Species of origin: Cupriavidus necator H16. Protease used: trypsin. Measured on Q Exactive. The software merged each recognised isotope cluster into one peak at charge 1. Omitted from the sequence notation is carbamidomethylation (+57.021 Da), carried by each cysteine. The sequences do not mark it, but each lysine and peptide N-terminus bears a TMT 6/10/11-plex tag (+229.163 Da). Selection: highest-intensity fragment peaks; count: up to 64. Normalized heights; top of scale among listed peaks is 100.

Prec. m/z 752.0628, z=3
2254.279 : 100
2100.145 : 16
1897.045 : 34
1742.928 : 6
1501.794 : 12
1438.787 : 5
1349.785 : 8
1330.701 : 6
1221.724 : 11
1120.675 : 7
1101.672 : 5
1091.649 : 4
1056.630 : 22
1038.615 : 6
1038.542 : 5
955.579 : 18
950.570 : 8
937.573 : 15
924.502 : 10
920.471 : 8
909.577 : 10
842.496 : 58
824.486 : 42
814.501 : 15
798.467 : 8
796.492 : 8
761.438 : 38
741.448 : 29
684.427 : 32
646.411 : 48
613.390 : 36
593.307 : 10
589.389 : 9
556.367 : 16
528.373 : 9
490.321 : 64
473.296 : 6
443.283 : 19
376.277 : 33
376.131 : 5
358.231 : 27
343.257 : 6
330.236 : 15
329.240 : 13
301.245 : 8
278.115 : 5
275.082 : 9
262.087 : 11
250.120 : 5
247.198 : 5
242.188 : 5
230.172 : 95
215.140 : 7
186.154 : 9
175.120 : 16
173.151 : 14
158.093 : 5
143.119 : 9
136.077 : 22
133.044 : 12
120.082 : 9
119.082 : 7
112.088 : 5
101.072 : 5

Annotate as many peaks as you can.
tag ion 230.172, y2 490.321, b7 842.496, y4 646.411, b7-H2O 824.486, y5 761.438, b4 613.390, y1 376.277, b5 684.427, b6 741.448, immonium Y 136.077, b9 1056.630, b2 443.283, b8 955.579, b3 556.367, a7 814.501, b8-H2O 937.573, b1 329.240, immonium C(cam) 133.044, int. TC 262.087, y6 924.502, int. CN 275.082, y3 589.389, a3 528.373, a1 301.245, int. TI 215.140, y2-NH3 473.296, b11 1330.701, b9-H2O 1038.615, y7 1038.542, int. NY-CO 250.120, int. NY 278.115, int. TCN 376.131

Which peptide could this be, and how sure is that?
1. VNIGAGTITCNYDGVNK, probability 90%

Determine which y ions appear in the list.
y1, y2, y3, y4, y5, y6 and y7.

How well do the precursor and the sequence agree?
The deviation from the calculated m/z of 752.0682 is -7.2 ppm.

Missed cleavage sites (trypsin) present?
Zero missed sites.

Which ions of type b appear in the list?
b1, b2, b3, b4, b5, b6, b7, b8, b9 and b11.